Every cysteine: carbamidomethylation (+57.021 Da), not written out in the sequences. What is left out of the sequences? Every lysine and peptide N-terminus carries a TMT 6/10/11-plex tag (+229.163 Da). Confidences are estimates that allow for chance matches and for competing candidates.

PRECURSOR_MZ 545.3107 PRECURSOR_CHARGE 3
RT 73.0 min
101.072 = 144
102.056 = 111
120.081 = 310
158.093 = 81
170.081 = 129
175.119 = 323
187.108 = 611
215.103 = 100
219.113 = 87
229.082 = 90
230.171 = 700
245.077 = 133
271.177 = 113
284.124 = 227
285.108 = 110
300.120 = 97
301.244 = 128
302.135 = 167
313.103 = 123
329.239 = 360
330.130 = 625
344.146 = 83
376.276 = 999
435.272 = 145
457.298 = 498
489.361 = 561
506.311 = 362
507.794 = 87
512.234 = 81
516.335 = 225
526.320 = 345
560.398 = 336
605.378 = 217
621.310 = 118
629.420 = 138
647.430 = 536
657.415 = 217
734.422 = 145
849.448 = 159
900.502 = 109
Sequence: VQSLQDEVAFLR
Certainty: 99%
Other candidates: none
Modifications: only the fixed ones
Formula: C70[13C]4H121N18[15N]O22
Theoretical neutral mass: 1632.9038 Da
Backbone bonds with an ion: 9 of 11
Protein match: Neurofilament medium polypeptide (Nefm, P08553)
Protein positions: 222-233
Precursor neutral mass: 1632.910 Da
Identified fragments: 101.072 imm(Q) | 102.056 imm(E) | 120.081 imm(F) | 158.093 y1-NH3+ | 175.119 y1+ | 230.171 cleaved tag | 271.177 y2-NH3+ | 301.244 a1+ | 329.239 b1+ | 344.146 int. DEV | 435.272 y3+ | 457.298 b2+ | 506.311 y4+ | 516.335 a3+ | 526.320 b3-H2O+ | 605.378 y5+ | 629.420 a4+ | 657.415 b4+ | 734.422 y6+ | 849.448 y7+ | 900.502 b6+

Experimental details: The origin of the sample is Mus musculus. The peptides come from proteins digested with trypsin. The mass spectrometer was Q Exactive HF.